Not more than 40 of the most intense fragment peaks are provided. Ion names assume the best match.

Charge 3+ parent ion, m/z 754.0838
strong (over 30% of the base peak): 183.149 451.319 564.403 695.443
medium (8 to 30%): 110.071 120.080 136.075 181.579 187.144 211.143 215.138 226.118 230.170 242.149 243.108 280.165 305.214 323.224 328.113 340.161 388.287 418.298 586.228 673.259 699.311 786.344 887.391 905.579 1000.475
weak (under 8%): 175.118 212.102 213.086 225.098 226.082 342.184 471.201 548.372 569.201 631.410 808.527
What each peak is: {"451.32": "y1 +K[TMTpro]", "564.40": "y2 +I", "695.44": "y3 +M", "808.53": "y4 +L", "905.58": "y5 +P", "215.14": "b2 +TI", "887.39": "b8", "1000.48": "b9 +I", "187.14": "a2", "183.15": "internal PL-CO", "211.14": "internal PL", "212.10": "internal NP", "226.12": "internal PQ", "242.15": "internal LQ", "243.11": "internal QN", "340.16": "internal PQN", "342.18": "internal PLM", "471.20": "internal PQNM", "586.23": "internal PQNMD", "699.31": "internal PQNMDI", "305.21": "intact tag"}
Interpretation: TISPQNMDILQNPLMIK[TMTpro] (prob. 99%)
Mods: a TMTpro tag on K17; Molecular formula: C93[13C]7H171N23[15N]2O29S2; Bond coverage: 8 of 16; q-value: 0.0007; Precursor neutral mass: 2259.230 Da; Residues whose order the peaks leave open: T1-I2, S3-D8, L10-N12

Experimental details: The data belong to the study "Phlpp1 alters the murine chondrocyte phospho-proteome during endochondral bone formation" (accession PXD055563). The sample is from Mus musculus. The digesting enzyme was trypsin. The data come from Orbitrap Fusion Lumos.